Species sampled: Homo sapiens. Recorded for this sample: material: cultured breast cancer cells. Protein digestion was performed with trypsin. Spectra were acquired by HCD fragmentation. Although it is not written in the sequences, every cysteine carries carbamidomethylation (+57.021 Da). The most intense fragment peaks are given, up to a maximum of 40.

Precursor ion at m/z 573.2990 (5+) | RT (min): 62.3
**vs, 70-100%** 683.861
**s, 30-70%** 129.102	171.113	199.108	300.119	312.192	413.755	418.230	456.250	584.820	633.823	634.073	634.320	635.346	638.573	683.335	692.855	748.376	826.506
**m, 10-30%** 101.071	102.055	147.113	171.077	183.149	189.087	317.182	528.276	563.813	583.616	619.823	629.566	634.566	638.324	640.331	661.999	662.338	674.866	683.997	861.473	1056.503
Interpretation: TPLPTLNERDTEQPTLGHLDSKPSSK selected as M+1, 0.90
Modified residues: none
Elemental formula: C122H201N35O44
Share of listed intensity explained: 39%
Bonds covered: 11 of 25
Protein match: Serine/threonine-protein kinase MARK2 (MARK2, Q7KZI7)
Protein positions: 6-31
Species: Homo sapiens
Peak identities: y1 (147.113), y4 (418.230), y6²⁺ (317.182), y8 (861.473), y10²⁺ (528.276), y11²⁺ (584.820), y12²⁺ (635.346), y13³⁺ (456.250), b2 (199.108), b3 (312.192), b11²⁺ (619.823), y1-H2O (129.102), y13-H2O²⁺ (674.866), a2 (171.113), Q immonium (101.071), E immonium (102.055)